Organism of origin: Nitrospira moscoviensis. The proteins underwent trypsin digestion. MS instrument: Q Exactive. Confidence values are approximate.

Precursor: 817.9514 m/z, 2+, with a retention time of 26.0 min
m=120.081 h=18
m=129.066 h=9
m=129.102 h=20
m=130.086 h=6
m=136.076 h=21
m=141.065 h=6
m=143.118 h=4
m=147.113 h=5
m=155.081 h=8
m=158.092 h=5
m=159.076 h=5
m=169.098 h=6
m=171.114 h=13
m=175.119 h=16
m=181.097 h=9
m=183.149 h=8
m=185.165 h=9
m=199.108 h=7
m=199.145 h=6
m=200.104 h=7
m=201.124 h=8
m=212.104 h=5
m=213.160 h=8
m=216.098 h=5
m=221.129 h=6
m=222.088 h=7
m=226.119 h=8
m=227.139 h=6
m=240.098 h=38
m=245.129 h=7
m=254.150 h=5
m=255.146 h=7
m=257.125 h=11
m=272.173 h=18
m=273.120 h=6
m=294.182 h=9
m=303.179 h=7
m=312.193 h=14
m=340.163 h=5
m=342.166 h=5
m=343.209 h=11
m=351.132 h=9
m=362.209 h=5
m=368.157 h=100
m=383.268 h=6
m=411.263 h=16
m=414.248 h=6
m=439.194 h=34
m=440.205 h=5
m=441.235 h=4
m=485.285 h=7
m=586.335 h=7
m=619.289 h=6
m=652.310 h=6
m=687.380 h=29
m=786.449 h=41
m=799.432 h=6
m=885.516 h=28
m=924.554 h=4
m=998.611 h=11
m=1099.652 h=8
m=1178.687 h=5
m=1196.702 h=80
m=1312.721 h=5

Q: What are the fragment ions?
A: 175.119 (y1 +R); 272.173 (y2 +P); 343.209 (y3 +A); 414.248 (y4 +A); 485.285 (y5 +A); 586.335 (y6 +T); 687.380 (y7 +T); 786.449 (y8 +V); 885.516 (y9 +V); 998.611 (y10 +L); 1099.652 (y11 +T); 1196.702 (y12 +P); 240.098 (b2 +[-17.0265]-QQ); 368.157 (b3 +Q); 439.194 (b4 +A); 158.092 (y1-NH3); 255.146 (y2-NH3); 1178.687 (y12-H2O); 222.088 (b2-H2O); 351.132 (b3-NH3); 619.289 (b6-H2O); 212.104 (a2); 340.163 (a3); 169.098 (internal AP); 171.114 (internal PT-CO); 181.097 (internal PT-H2O); 185.165 (internal LV-CO); 199.108 (internal PT); 199.145 (internal VV); 200.104 (internal QA); 201.124 (internal VT); 213.160 (internal LV); 257.125 (internal QQ); 294.182 (internal PTL-H2O); 312.193 (internal PTL); 411.263 (internal PTLV)

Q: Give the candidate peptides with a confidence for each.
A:
1) [-17.0265]-QQQAPTLVVTTAAAPR: 0.99

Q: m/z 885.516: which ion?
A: m/z 885.516 is due to y9, that is, the last 9 residues (VVTTAAAPR), charge 1+.